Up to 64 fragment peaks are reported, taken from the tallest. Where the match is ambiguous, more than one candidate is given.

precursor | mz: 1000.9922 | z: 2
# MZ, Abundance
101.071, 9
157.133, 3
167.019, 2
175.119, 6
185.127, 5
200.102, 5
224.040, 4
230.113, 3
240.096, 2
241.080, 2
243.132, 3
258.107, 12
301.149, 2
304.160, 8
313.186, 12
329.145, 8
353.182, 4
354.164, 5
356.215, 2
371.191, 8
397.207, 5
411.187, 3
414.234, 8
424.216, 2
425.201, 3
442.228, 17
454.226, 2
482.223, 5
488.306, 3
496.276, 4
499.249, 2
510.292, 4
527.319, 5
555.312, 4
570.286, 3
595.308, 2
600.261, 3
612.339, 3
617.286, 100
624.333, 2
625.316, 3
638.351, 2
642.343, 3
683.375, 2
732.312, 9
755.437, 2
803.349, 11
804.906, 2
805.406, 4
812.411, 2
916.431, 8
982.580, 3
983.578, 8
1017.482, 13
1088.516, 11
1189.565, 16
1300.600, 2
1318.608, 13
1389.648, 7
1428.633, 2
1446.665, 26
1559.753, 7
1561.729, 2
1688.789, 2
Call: LAQELGAETATLADPSEER - 0.99
Molecular formula: C83H137N23O34
Calculated monoisotopic mass: 1999.9698 Da
Intensity explained: 83%
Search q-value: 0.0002
Measured neutral mass: 1999.970 Da
Order not shown by the fragments: L1-A2, P15-E17
Fragment assignments: 101.071 = imm(Q); 157.133 = a2; 175.119 = y1; 185.127 = b2; 200.102 = internal-AQ; 230.113 = internal-QE-CO; 240.096 = internal-QE-H2O; 243.132 = internal-EL; 258.107 = internal-QE; 304.160 = y2; 313.186 = b3; 329.145 = internal-AQE; 353.182 = internal-QEL-H2O; 371.191 = internal-QEL; 397.207 = internal-LADP; 414.234 = a4; 424.216 = b4-H2O; 425.201 = b4-NH3; 442.228 = b4; 527.319 = a5; 555.312 = b5; 595.308 = b6-NH3; 600.261 = y5-NH3; 612.339 = b6; 617.286 = y5; 683.375 = b7; 732.312 = y6; 803.349 = y7; 812.411 = b8; 916.431 = y8; 1017.482 = y9; 1088.516 = y10; 1189.565 = y11; 1300.600 = y12-H2O; 1318.608 = y12; 1389.648 = y13; 1446.665 = y14; 1559.753 = y15; 1688.789 = y16

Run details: Protease for the digest: trypsin. MS/MS acquired on Q Exactive HF.